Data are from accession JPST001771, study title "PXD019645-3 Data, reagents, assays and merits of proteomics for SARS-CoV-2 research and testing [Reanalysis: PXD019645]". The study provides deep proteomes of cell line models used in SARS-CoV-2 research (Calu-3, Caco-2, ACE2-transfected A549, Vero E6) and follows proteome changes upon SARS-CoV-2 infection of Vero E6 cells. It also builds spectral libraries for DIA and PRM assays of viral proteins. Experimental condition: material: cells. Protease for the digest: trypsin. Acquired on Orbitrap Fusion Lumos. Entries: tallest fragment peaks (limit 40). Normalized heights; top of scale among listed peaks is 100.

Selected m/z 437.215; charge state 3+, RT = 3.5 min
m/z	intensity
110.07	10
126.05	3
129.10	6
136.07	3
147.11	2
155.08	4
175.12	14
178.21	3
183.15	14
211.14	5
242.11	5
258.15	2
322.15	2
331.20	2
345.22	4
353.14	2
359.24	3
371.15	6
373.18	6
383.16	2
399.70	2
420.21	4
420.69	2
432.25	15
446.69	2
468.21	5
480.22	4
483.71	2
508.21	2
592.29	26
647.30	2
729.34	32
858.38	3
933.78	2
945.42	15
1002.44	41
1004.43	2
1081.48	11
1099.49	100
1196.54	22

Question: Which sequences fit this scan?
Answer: LPPGSEHC[+57.0215]SGIR
Probability correct: 0.99

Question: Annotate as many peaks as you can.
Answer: 110.07 is imm H, 155.08 is internal PG, 175.12 is y1, 183.15 is a2, 211.14 is b2, 242.11 is internal PGS, 345.22 is y3, 371.15 is internal PGSE, 420.69 is y7-H2O++, 432.25 is y4, 468.21 is internal PPGSE, 508.21 is internal PGSEH, 592.29 is y5, 729.34 is y6, 858.38 is y7, 945.42 is y8, 1002.44 is y9, 1081.48 is y10-H2O, 1099.49 is y10, 1196.54 is y11

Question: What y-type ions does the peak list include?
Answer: y1, y3, y4, y5, y6, y7, y8, y9, y10 and y11.

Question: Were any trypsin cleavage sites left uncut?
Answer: No site was missed.